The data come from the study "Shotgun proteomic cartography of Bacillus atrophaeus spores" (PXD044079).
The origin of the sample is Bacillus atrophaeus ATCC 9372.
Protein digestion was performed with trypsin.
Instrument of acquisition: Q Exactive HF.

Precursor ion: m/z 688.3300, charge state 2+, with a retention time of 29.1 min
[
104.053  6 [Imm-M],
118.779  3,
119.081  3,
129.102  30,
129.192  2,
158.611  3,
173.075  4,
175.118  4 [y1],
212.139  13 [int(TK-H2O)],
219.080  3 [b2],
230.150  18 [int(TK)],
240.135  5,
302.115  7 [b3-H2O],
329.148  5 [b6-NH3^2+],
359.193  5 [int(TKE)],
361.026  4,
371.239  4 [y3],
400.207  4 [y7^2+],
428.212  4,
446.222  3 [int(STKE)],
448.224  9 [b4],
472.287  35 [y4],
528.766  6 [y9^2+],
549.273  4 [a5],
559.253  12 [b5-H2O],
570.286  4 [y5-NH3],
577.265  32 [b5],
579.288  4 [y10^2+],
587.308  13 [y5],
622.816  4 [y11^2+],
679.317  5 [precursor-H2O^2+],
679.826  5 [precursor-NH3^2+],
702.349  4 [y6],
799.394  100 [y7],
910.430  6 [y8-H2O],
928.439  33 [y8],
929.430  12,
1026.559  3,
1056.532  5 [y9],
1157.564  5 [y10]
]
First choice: MSTKEPDDTPVR
Assignment confidence: very high, 99%
Elemental formula: C56H94N16O22S; Theoretical neutral mass: 1374.6449 Da; Precursor error: +0.4 ppm; Matched intensity: 83%; Bond coverage: 10 of 11; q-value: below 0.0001; From protein: DEAD-box ATP-dependent RNA helicase CshA (cshA, A0ABM5M4I0); Residues: 422-433; Precursor neutral mass: 1374.645 Da